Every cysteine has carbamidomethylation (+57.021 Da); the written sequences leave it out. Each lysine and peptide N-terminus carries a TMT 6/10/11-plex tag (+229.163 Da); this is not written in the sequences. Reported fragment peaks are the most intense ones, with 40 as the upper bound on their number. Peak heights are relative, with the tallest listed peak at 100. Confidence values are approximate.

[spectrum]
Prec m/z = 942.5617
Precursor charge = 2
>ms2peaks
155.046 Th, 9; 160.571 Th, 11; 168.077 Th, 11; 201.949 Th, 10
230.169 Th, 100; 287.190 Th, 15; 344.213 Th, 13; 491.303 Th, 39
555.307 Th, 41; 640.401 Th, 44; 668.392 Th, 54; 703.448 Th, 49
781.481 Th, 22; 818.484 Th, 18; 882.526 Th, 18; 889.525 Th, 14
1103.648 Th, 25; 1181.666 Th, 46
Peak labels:
| m/z | ion |
|---|---|
| 230.169 | intact tag |
| 287.190 | b1 |
| 344.213 | b2 |
| 491.303 | y2 |
| 555.307 | b4 |
| 640.401 | a5 |
| 668.392 | b5 |
| 703.448 | y4 |
| 781.481 | b6 |
| 818.484 | y5 |
| 882.526 | b7 |
| 889.525 | y6 |
| 1103.648 | y8 |
| 1181.666 | b10 |
Rank 1: GGPNIITLADIVKD [0.99]
Modifications: only the fixed ones
Calculated monoisotopic mass: 1883.1134 Da
Precursor error: -2.4 ppm
Cleavages seen: 10 of 13
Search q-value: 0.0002
Precursor neutral mass: 1883.109 Da
Termini: one end was not made by the enzyme

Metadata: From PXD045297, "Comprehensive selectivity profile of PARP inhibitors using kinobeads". Material from Homo sapiens was analysed. Experimental condition: material: lysate mix of HEK293, K-562, HepG2 cells and placenta; method: kinobeads pull-down, TMT labelled. The proteins underwent trypsin digestion.